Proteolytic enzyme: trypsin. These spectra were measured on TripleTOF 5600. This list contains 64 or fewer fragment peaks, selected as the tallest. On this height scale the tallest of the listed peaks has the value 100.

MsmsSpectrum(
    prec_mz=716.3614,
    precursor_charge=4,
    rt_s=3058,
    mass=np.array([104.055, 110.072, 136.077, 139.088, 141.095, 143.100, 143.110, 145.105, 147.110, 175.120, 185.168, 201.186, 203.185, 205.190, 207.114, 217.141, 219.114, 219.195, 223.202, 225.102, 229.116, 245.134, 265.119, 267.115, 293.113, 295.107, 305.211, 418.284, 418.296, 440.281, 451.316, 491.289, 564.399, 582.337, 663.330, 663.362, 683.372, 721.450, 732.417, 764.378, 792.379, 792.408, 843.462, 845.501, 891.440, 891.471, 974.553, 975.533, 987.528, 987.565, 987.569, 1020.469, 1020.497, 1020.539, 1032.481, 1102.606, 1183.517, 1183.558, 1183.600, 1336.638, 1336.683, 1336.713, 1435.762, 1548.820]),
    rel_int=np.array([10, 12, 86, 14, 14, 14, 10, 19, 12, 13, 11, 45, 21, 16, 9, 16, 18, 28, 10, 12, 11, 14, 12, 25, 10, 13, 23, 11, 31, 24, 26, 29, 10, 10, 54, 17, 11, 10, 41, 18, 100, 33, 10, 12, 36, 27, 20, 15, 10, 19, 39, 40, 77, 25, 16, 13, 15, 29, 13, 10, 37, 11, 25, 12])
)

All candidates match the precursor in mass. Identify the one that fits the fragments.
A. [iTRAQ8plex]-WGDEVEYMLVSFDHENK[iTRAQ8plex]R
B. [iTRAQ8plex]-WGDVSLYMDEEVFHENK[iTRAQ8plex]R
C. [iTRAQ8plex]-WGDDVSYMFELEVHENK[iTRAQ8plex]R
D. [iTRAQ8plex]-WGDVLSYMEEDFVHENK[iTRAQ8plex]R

Result: A, [iTRAQ8plex]-WGDEVEYMLVSFDHENK[iTRAQ8plex]R.

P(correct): 0.99
Marked peaks: 104.06 immonium M; 110.07 immonium H; 136.08 immonium Y; 175.12 y1; 305.21 whole tag; 491.29 b1; 663.33 b3; 721.45 y3; 792.38 b4; 891.44 b5; 987.57 y5; 1020.50 b6; 1102.61 y6; 1183.56 b7; 1336.68 y8; 1435.76 y9; 1548.82 y10